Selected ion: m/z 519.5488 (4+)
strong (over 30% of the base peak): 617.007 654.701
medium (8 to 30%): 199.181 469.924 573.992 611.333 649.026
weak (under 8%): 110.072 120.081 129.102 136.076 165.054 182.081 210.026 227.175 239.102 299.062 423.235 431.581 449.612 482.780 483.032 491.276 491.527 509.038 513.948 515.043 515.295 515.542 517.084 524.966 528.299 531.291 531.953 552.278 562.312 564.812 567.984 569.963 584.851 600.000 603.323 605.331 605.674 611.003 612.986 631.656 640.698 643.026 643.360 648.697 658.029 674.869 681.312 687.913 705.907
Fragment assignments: 423.235 -> y3 +RTF | 552.278 -> y4 +E | 674.869 -> y11 2+ | 531.291 -> y13 3+ +SR | 573.992 -> y14 3+ +K | 617.007 -> y15 3+ +E | 654.701 -> y16 3+ +L | 491.276 -> y16 4+ | 227.175 -> b2 +LL | 199.181 -> a2 | 515.043 -> precursor-H2O 4+ | 515.295 -> precursor-NH3 4+ | 120.081 -> imm. F | 491.527 -> y16 4+ 13C | 515.542 -> precursor-NH3 4+ 13C
Best candidate: LLEKSRAIRQAKEERTF (99%)
Molecular formula: C90H155N29O27 | Monoisotopic mass: 2074.1647 Da | Mass error: +0.7 ppm | Protein: Myosin-9 (MYH9, P35579) | Location: 258-274 | Species: Homo sapiens

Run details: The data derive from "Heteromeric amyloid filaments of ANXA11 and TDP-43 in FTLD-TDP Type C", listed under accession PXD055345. The material is from Homo sapiens. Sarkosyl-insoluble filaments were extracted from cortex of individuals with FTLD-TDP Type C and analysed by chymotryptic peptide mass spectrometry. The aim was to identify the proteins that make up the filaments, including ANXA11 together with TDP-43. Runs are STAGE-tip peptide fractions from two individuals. Sample conditions: material: prefrontal cortex, sarkosyl-insoluble filament extract; clinical group: FTLD-TDP type C; extract: sarkosyl-insoluble, chymotrypsin digest; fraction: 4. Cleavage enzyme: chymotrypsin. Measured on Q Exactive Plus (HCD).